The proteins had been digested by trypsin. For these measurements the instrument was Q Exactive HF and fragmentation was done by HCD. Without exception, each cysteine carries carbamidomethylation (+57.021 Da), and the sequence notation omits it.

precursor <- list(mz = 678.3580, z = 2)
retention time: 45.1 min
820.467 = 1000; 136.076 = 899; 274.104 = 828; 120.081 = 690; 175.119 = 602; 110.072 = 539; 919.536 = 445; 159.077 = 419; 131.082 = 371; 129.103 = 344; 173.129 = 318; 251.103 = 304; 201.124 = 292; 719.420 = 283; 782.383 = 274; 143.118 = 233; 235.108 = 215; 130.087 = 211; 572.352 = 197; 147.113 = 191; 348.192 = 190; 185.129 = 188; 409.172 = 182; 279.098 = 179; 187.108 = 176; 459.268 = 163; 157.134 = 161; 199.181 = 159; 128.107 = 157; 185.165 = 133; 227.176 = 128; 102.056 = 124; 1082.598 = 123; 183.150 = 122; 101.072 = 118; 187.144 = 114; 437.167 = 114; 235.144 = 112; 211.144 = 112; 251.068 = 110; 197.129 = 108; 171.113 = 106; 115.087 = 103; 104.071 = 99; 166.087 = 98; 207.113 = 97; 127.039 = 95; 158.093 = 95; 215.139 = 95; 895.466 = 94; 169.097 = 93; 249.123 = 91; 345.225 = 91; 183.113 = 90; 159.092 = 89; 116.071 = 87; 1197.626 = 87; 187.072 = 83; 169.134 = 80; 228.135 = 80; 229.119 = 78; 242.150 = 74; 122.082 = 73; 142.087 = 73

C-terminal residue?
Arginine [R].

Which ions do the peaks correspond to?
120.081 -> imm. F; 131.082 -> a2; 136.076 -> imm. Y; 143.118 -> int(GI-CO); 158.093 -> y1-NH3; 159.077 -> b2; 171.113 -> int(GI); 173.129 -> int(VT-CO); 175.119 -> y1; 183.113 -> int(VT-H2O); 187.072 -> int(AD); 201.124 -> int(VT); 228.135 -> int(IN); 249.123 -> int(TF); 251.103 -> int(DY-CO); 274.104 -> b3; 279.098 -> int(DY); 345.225 -> y3; 348.192 -> int(VTF); 409.172 -> a4; 437.167 -> b4; 459.268 -> y4; 572.352 -> y5; 719.420 -> y6; 820.467 -> y7; 919.536 -> y8; 1082.598 -> y9; 1197.626 -> y10

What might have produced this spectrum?
SADYVTFINGIR [very strong, 99%]

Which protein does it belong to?
rRNA N-glycosylase (A0A3B6LWE2, Triticum aestivum), residues 24 to 35; it is shared, with other genes numbering 3.

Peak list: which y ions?
y1, y3, y4, y5, y6, y7, y8, y9 and y10.

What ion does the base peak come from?
mz=820.467; ion=y7; description=the last 7 residues (TFINGIR), charge 1+